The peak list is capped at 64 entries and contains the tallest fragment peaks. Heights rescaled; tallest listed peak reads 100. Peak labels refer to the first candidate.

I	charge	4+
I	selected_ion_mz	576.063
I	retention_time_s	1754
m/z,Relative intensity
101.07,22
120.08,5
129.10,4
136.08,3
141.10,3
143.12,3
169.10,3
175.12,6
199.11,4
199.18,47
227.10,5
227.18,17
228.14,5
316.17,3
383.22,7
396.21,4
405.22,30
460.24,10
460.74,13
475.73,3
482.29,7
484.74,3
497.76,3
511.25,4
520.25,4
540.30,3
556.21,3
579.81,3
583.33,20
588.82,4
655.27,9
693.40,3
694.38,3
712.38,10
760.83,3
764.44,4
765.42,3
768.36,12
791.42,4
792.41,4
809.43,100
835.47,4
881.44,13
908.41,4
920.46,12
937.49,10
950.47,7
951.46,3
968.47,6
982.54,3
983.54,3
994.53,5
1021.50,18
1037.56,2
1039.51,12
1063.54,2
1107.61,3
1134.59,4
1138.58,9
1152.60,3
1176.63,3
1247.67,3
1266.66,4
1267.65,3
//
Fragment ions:
imm. Q: 101.07
y1: 175.12
int(PE-CO): 199.11
a2: 199.18
int(PE): 227.10
b2: 227.18
int(VQ): 228.14
y3: 383.22
y7-H2O²⁺: 396.21
y7²⁺: 405.22
y8-H2O²⁺: 460.24
y8-NH3²⁺: 460.74
y4: 482.29
b9²⁺: 497.76
y5: 583.33
b11-H2O²⁺: 588.82
y6: 712.38
y7-H2O: 791.42
y7: 809.43
b8: 881.44
y8-NH3: 920.46
y8: 937.49
b9: 994.53
b10: 1107.61
b11-H2O: 1176.63
b12-H2O: 1247.67
Best hit: IITDSDHVILSAVQPETVAHR, 99%
Chemical formula: C100H165N29O33 | Calculated monoisotopic mass: 2300.2125 Da | Explained intensity: 68% | Neutral mass: 2300.223 Da | Specificity: one end was not made by the enzyme

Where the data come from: Species: Desulfofundulus sp. TPOSR. Conditions of this sample: strain: TPOSR (DSM 110707); genome: GCF_011393055.1; material: cells; treatment: lactate (20 mM) as electron donor; time: mid-exponential phase. Digestion: trypsin. Recorded with HCD fragmentation (instrument: Orbitrap Exploris 480).